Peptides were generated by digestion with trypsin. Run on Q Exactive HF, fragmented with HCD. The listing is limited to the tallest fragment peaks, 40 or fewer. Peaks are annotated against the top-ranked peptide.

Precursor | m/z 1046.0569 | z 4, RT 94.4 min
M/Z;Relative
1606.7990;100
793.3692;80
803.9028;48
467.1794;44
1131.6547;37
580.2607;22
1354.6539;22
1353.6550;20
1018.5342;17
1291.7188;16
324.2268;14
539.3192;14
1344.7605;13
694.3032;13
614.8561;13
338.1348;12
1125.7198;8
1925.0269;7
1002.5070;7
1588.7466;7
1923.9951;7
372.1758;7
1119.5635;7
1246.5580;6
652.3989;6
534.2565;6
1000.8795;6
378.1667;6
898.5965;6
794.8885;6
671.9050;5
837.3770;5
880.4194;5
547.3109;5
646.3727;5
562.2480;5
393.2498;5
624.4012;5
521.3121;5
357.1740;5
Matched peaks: 547.3109 -> y5, 646.3727 -> y6, 1119.5635 -> y10, 1606.7990 -> y15, 803.9028 -> y15++, 338.1348 -> b3, 467.1794 -> b4, 580.2607 -> b5, 694.3032 -> b6, 793.3692 -> b7, 1353.6550 -> b13, 1923.9951 -> b19, 794.8885 -> y15-H2O++, 562.2480 -> b5-H2O, 1002.5070 -> b20-NH3++, 324.2268 -> int. ILP, 357.1740 -> int. ELN, 372.1758 -> int. EEL, 539.3192 -> int. PLLSQ, 652.3989 -> int. PLLSQI, 1354.6539 -> b13 isotope
Candidate: [-17.0265]-QPEELNVPVIGGHSGVTILPLLSQIPGVSFTDQEVADLTK
Match probability: 0.90
Modifications: cyclisation to pyroglutamate on the N-terminus | Elemental formula: C188H302N46O61 | Calculated mass: 4180.1944 Da | Precursor error: +1.0 ppm | Share of listed intensity explained: 71% | Precursor neutral mass: 4180.198 Da | Order taken from the database: Q1-E3, P8-H13, S14-L19, P20-I25, P26-F30, T31-E34, A36-K40